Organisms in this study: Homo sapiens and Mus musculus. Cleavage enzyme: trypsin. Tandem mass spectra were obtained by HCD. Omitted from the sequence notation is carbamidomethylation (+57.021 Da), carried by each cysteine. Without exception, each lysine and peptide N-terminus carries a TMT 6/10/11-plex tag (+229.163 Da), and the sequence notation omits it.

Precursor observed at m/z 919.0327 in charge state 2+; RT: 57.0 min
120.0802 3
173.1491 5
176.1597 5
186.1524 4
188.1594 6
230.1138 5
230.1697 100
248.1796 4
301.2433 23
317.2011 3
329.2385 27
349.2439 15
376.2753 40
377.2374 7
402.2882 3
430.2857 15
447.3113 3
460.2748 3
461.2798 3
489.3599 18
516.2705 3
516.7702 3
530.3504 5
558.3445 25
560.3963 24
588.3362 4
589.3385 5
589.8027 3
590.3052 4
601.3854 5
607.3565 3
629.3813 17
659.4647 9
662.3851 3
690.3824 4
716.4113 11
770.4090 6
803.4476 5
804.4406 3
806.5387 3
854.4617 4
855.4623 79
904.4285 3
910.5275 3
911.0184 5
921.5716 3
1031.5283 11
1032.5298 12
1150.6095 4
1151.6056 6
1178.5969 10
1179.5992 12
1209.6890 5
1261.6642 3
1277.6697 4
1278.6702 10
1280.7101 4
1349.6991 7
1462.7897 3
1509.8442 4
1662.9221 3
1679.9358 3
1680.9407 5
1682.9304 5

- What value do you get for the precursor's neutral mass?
  Neutral mass: 1836.051 Da; formula: (m/z − 1.00728) × 2.

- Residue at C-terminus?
  Lysine [K].

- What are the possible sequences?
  {"VTQASSNNFVAIK": "99%"}

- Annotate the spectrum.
  120.0802 = imm(F), 230.1697 = cleaved tag, 301.2433 = a1+, 329.2385 = b1+, 376.2753 = y1+, 402.2882 = a2+, 430.2857 = b2+, 489.3599 = y2+, 530.3504 = a3+, 558.3445 = b3+, 560.3963 = y3+, 601.3854 = a4+, 629.3813 = b4+, 659.4647 = y4+, 716.4113 = b5+, 803.4476 = b6+, 806.5387 = y5+, 1031.5283 = b8+, 1032.5298 = b8+ isotope, 1150.6095 = a9+, 1151.6056 = a9+ isotope, 1178.5969 = b9+, 1179.5992 = b9+ isotope, 1277.6697 = b10+